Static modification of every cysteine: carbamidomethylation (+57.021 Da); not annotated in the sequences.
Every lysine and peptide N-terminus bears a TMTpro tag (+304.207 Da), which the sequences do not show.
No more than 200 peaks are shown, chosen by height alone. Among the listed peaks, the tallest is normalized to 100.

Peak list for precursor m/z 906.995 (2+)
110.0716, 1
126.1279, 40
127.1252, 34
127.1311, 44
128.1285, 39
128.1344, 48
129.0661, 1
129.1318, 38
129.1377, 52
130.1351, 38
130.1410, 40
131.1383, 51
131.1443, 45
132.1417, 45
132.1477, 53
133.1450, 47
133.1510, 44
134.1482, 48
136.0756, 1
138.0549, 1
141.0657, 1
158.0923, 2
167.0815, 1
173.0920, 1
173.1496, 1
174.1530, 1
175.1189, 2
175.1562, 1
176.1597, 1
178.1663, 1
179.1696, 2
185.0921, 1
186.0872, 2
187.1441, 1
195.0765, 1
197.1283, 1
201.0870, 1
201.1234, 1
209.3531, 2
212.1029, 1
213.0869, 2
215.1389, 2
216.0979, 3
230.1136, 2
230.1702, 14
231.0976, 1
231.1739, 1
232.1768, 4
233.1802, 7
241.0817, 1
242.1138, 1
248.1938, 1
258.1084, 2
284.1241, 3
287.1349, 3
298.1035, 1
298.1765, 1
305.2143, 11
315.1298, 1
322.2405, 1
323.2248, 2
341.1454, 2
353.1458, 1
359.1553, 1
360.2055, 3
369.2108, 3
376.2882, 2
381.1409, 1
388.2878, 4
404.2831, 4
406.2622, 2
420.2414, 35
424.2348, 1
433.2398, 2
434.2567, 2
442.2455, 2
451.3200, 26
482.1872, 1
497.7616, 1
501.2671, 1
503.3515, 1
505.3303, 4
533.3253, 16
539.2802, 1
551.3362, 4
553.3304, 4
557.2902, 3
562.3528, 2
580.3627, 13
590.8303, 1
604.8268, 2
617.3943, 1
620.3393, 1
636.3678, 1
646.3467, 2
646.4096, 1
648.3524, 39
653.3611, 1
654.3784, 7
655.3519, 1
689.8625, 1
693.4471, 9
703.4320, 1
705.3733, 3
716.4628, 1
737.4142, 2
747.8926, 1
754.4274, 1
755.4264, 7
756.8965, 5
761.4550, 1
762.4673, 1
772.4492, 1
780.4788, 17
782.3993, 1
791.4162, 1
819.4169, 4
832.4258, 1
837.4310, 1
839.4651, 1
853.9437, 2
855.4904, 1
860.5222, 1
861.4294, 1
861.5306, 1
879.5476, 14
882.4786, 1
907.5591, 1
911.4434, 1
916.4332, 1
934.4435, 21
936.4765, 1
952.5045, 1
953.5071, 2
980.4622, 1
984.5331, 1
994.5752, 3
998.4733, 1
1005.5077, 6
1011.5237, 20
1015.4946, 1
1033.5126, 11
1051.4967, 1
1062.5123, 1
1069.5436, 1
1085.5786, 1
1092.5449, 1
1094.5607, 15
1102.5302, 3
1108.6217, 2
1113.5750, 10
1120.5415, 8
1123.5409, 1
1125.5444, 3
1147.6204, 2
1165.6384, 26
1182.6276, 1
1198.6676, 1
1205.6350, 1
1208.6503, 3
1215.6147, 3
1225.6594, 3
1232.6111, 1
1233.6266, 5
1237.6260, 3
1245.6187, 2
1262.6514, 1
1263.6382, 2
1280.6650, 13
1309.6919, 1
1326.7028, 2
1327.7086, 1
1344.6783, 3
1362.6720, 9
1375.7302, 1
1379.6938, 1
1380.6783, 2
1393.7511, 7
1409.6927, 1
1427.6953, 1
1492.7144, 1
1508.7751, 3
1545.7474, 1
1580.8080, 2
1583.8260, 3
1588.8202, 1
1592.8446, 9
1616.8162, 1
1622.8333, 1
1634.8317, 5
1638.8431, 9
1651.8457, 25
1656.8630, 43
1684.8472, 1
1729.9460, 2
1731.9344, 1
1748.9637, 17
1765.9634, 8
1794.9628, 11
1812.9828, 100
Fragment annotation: 451.3200 y1, 580.3627 y2, 693.4471 y3, 780.4788 y4, 879.5476 y5, 994.5752 y6, 1108.6217 y7, 1165.6384 y8, 1280.6650 y9, 1393.7511 y10, 420.2414 b1, 533.3253 b2, 648.3524 b3, 705.3733 b4, 819.4169 b5, 934.4435 b6, 1033.5126 b7, 1120.5415 b8, 1233.6266 b9, 1362.6720 b10, 562.3528 y2-H2O, 762.4673 y4-H2O, 861.5306 y5-H2O, 1147.6204 y8-H2O, 1262.6514 y9-H2O, 1263.6382 y9-NH3, 1375.7302 y10-H2O, 916.4332 b6-H2O, 1015.4946 b7-H2O, 1102.5302 b8-H2O, 1215.6147 b9-H2O, 505.3303 a2, 1092.5449 a8, 1205.6350 a9, 1812.9828 p, 305.2143 cleaved tag, 126.1279 reporter, 127.1252 reporter, 127.1311 reporter, 128.1285 reporter, 128.1344 reporter, 129.1318 reporter, 129.1377 reporter, 130.1351 reporter, 130.1410 reporter, 131.1383 reporter, 131.1443 reporter, 132.1417 reporter, 132.1477 reporter, 133.1450 reporter, 133.1510 reporter, 134.1482 reporter
Candidates, best first:
  DIDGNDVSLEK | 99%
Modified residues: only the fixed ones | Elemental formula: C65[13C]14H131N15[15N]4O28 | Theoretical neutral mass: 1811.9762 Da | Share of listed intensity explained: 74% | Cleavages seen: 10 of 10 | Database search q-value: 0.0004 | Source protein: Glutathione peroxidase (GPX4, A0A9F2R3F2) | Species: Python bivittatus | Order not fixed by the main ion series: none

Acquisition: The biological material was derived from Python bivittatus. Proteolysis was carried out with trypsin. The instrument used was Q Exactive HF-X. Fragments with a clear isotope pattern were recalculated as singly charged ions.